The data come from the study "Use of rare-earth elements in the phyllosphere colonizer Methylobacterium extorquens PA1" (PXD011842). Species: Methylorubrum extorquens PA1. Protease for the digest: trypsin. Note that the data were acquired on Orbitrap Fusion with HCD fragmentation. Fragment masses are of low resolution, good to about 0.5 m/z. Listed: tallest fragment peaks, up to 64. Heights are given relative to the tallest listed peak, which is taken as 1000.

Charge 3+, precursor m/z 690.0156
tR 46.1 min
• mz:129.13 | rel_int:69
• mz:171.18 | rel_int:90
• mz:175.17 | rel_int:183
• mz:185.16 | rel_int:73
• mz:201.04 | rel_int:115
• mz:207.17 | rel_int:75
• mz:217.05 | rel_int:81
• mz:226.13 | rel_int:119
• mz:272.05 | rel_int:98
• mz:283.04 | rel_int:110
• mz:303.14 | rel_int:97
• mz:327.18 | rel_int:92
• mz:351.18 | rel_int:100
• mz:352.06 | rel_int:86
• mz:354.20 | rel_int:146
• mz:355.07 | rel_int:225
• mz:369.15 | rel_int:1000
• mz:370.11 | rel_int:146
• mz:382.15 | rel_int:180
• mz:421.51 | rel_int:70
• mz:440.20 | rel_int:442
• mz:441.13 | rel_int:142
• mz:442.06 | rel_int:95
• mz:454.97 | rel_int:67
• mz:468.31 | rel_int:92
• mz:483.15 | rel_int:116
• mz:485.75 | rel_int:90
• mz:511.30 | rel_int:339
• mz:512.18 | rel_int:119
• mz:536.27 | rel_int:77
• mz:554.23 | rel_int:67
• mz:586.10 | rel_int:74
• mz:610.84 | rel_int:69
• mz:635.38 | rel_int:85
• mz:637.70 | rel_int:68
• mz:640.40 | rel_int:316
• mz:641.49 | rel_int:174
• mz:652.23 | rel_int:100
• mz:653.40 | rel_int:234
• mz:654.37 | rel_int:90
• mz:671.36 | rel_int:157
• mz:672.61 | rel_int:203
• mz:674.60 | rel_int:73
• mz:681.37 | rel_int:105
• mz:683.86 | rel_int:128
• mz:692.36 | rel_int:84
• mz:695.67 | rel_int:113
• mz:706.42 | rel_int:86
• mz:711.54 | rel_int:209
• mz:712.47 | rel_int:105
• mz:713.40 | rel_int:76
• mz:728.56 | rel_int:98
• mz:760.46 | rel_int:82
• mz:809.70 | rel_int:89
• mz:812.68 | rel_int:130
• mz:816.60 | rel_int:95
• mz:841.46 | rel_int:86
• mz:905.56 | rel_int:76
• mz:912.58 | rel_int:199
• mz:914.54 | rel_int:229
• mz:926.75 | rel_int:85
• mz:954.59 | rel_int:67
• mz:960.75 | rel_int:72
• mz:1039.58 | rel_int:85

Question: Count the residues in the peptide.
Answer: Its length is 21 residues.

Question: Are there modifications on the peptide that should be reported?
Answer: The answer is no.

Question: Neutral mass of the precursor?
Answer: 2067.025 Da. Working: subtract the proton mass 1.00728 from the m/z, then multiply by 3.

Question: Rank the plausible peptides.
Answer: GPQVTAVNSVDTSTAEAAPPR
Certainty: very strong

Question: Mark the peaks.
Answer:
y1+	175.17
y2+	272.05
y3+	369.15
y3++	185.16
y4+	440.20
y5+	511.30
y6+	640.40
y7+	711.54
b3+	283.04
b4+	382.15
b5+	483.15
b6+	554.23
b7+	653.40
y3-H2O+	351.18
b6-H2O+	536.27
b7-H2O+	635.38
b10-H2O++	468.31
b18-H2O++	841.46
a4+	354.20
y3+ M+1	370.11
y4+ M+1	441.13
y5+ M+1	512.18
y6+ M+1	641.49
b7+ M+1	654.37
y7+ M+1	712.47

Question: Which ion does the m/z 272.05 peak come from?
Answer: The annotation at m/z 272.05 is y2+, which stands for the last 2 residues (PR), charge 1+.